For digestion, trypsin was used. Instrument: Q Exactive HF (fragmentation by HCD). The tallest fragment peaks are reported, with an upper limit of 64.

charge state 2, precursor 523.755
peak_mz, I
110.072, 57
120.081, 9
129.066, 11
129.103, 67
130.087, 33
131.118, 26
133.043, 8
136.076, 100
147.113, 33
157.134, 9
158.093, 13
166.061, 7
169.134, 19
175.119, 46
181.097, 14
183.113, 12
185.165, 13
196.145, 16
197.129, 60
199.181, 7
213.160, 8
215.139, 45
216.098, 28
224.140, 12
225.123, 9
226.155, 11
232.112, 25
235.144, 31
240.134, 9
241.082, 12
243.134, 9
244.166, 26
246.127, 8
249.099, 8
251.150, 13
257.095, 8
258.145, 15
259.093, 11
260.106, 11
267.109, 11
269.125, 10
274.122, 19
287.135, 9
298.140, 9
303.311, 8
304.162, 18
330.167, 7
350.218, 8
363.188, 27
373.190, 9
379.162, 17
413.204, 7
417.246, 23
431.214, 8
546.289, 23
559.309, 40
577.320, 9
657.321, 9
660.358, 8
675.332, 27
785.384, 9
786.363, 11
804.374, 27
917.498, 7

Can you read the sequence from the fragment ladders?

Since the precursor at m/z 523.755 has charge 2+, its neutral mass is 1045.495 Da.

For the y series, read from the C-terminus and start from water plus a proton (19.018):
y1 175.119: +156.101 = R
y2 304.162: +129.043 = E
y3 417.246: +113.084 = L/I
y4 546.289: +129.043 = E
y5 675.332: +129.043 = E
y6 804.374: +129.042 = E
Subtracting the last y ion from MH+: 242.13 = a gap that may be E + L/I, or K + N (this step gives no order)

Reading, N- to C-terminus: <gap 242.13>EEELER (unresolved stretches are given as masses). Mass does not tell L from I, so L stands for either.

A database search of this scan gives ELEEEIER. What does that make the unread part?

242.13: EL, 242.127 by calculation
Peptide mass: 1045.493 Da (calculated).

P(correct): 0.99
Identified fragments:
y1-NH3	158.093
y1	175.119
a2	215.139
b2-H2O	225.123
b2	243.134
y2-NH3	287.135
y2	304.162
y3	417.246
y4	546.289
y5-H2O	657.321
y5	675.332
y6-H2O	786.363
y6	804.374